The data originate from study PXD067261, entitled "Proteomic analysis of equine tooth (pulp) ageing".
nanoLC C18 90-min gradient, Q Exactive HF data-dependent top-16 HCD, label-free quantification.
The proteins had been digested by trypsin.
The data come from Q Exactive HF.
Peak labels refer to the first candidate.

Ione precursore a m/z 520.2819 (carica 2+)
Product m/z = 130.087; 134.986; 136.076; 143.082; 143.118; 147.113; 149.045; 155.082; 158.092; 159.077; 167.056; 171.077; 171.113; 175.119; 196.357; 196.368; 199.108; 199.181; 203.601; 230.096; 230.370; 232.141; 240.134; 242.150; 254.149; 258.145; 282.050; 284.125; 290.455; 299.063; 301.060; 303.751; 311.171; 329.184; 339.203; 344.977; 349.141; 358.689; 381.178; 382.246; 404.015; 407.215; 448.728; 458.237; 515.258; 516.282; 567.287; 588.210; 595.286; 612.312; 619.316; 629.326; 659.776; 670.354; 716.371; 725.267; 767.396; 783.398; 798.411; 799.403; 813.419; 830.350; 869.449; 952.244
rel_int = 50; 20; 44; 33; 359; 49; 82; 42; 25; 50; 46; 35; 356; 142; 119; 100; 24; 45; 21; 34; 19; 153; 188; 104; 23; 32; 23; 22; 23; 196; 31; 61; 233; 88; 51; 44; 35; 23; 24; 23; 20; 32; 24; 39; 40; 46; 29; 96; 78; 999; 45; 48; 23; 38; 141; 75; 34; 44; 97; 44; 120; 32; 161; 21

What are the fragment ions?
175.119	y1
232.141	y2
458.237	y4
515.258	y5
612.312	y6
798.411	y8
869.449	y9
171.113	b2
242.150	b3
329.184	b4
158.092	y1-NH3
595.286	y6-NH3
311.171	b4-H2O
143.118	a2
155.082	int PG
159.077	int AS
240.134	int VAS-H2O
254.149	int VPG
258.145	int VAS
284.125	int GPE
381.178	int PGPE

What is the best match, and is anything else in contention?
- AVASVPGPEGR, probability 99%

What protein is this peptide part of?
Collagen alpha-1(XVIII) chain (COL18A1, F6XNR9), residues 1136 to 1146.

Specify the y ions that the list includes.
y1, y2, y4, y5, y6, y8 and y9.

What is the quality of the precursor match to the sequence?
By calculation the m/z is 520.2802, which means an error of +3.3 ppm.